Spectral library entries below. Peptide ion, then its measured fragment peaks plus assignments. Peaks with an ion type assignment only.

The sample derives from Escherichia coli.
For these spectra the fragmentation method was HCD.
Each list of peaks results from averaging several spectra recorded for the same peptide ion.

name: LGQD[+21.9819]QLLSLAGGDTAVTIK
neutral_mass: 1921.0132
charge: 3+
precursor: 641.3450
mz_values: [101.07, 129.10, 130.09, 143.12, 147.11, 171.11, 260.20, 299.17, 301.11, 361.24, 460.31, 531.35, 564.24, 632.40, 649.33, 677.32, 762.42, 790.41, 804.45, 859.43, 861.47, 932.51, 962.53, 990.52]
intensity_values: [41, 52, 53, 52, 100, 39, 38, 12, 20, 55, 22, 19, 15, 21, 22, 27, 22, 17, 15, 49, 39, 25, 53, 19]
ion: ["Imm-Q", "y1-H2O", "y1-NH3", "a2", "y1", "b2", "y2", "b3", "internal AGGD", "y3", "y4", "y5", "b5", "y6", "a6", "b6", "a7", "b7", "y8", "b8-H2O", "y9", "y10", "a9", "b9"]
ID confidence: firm, 99%

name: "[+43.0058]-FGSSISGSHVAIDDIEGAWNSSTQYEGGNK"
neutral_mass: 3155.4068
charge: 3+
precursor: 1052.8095
mz_values: [101.07, 110.07, 120.08, 129.07, 129.10, 130.09, 136.08, 147.11, 159.09, 163.09, 191.08, 201.12, 229.12, 248.10, 261.16, 300.16, 318.18, 335.13, 344.14, 375.20, 404.16, 415.18, 422.17, 473.18, 486.23, 504.24, 517.24, 667.30, 677.29, 778.34, 795.36, 896.41, 903.40, 983.45, 1002.46, 1070.47, 1073.49, 1184.51, 1186.58, 1370.60, 1416.63, 1498.65, 1786.82]
intensity_values: [5, 5, 39, 5, 31, 5, 6, 17, 100, 27, 17, 10, 5, 16, 6, 5, 13, 14, 17, 60, 25, 6, 5, 4, 11, 34, 18, 46, 11, 11, 19, 27, 5, 40, 19, 61, 33, 65, 32, 31, 33, 15, 5]
ion: ["Imm-Q", "Imm-H", "Imm-F", "internal GA", "y1-H2O", "y1-NH3", "Imm-Y", "y1", "Imm-W", "a1", "b1", "internal SI", "internal ID", "b2", "y2", "internal AID", "y3", "b3", "internal IDD", "y4", "b4-H2O", "internal AIDD", "b4", "internal DDIE", "y5-H2O", "y5", "b5-H2O", "y6", "y12-NH3^2+", "y7-NH3", "y7", "y8", "b9", "y9", "b10", "y10", "b11", "y11", "b12", "y12", "b14", "y14", "b18"]
ID confidence: firm, 99%

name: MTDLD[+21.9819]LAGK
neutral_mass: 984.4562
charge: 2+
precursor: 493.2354
mz_values: [101.07, 104.05, 129.07, 129.10, 130.09, 147.11, 187.11, 204.13, 205.10, 233.10, 275.17, 525.26, 598.22, 620.33, 638.35, 735.36, 736.35, 753.37, 754.36, 836.41, 854.42]
intensity_values: [11, 100, 10, 37, 25, 31, 5, 12, 30, 7, 6, 11, 13, 7, 49, 7, 6, 51, 12, 9, 88]
ion: ["internal AG-CO", "Imm-M", "internal AG", "y1-H2O", "y1-NH3", "y1", "y2-NH3", "y2", "a2", "b2", "y3", "y5", "b5", "y6-H2O", "y6", "y7-H2O", "y7-NH3", "y7", "y7 M+1", "y8-H2O", "y8"]
ID confidence: firm, 99%

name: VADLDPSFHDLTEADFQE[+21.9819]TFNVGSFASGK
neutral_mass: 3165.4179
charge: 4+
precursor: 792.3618
mz_values: [101.07, 102.05, 110.07, 120.08, 129.10, 130.09, 141.07, 143.12, 147.11, 157.10, 159.08, 167.08, 171.11, 185.09, 186.12, 187.07, 187.11, 187.14, 197.13, 204.13, 213.09, 214.12, 215.14, 231.10, 253.09, 262.12, 276.14, 282.11, 286.14, 291.17, 300.12, 300.16, 314.15, 332.16, 344.14, 362.20, 415.18, 469.22, 509.27, 514.25, 596.30, 635.32, 653.33, 752.40, 866.44, 1013.51]
intensity_values: [18, 13, 31, 98, 28, 17, 6, 100, 25, 10, 14, 9, 77, 17, 19, 21, 7, 6, 6, 31, 12, 10, 6, 8, 11, 9, 8, 7, 59, 47, 7, 14, 8, 6, 15, 31, 9, 6, 18, 7, 13, 7, 54, 22, 20, 11]
ion: ["Imm-Q", "Imm-E", "Imm-H", "Imm-F", "y1-H2O", "y1-NH3", "internal AS-H2O", "a2", "y1", "internal VG", "internal AS", "internal PS-H2O", "b2", "internal PS", "y2-H2O", "internal AD", "y2-NH3", "internal LT-CO", "internal LT-H2O", "y2", "internal DP", "internal NV", "internal LT", "internal TE", "internal HD", "internal FN", "internal FQ", "internal DPS-H2O", "b3", "y3", "internal DPS", "internal ADL", "internal PSF-H2O", "internal PSF", "internal DLD", "y4", "internal ADLD", "internal PSFH", "y5", "b5", "y6", "y7-H2O", "y7", "y8", "y9", "y10"]
ID confidence: firm, 99%

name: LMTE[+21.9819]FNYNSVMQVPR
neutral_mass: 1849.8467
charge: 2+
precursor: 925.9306
mz_values: [120.08, 136.08, 158.09, 169.13, 175.12, 197.13, 200.14, 217.14, 228.13, 233.09, 245.13, 255.15, 260.11, 272.17, 328.17, 346.18, 354.22, 371.24, 469.21, 497.20, 753.35, 803.87, 816.44, 869.39, 913.46, 916.93, 917.42, 1093.55, 1122.46, 1190.57, 1193.53, 1194.55, 1221.52, 1222.54, 1324.57, 1352.57, 1354.66, 1452.63, 1480.62, 1551.70, 1579.71, 1589.72]
intensity_values: [25, 18, 18, 58, 80, 14, 10, 68, 12, 8, 35, 100, 10, 100, 11, 11, 12, 14, 14, 15, 9, 9, 9, 12, 12, 24, 43, 9, 16, 12, 18, 10, 20, 11, 24, 24, 9, 35, 26, 92, 13, 14]
ion: ["Imm-F", "Imm-Y", "y1-NH3", "internal VP-CO", "y1", "internal VP", "internal QV-CO", "a2", "internal QV", "internal MT", "b2", "y2-NH3", "internal MQ", "y2", "b3-H2O", "b3", "y3-NH3", "y3", "a4", "b4", "y12^2+", "y13^2+", "y7", "y14^2+", "y8-NH3", "p-H2O^2+", "p-NH3^2+", "y9", "b9", "y10-NH3", "a10", "a10 M+1", "b10", "b10 M+1", "a11", "b11", "y11", "a12", "b12", "a13", "b13", "y13-NH3"]
ID confidence: firm, 99%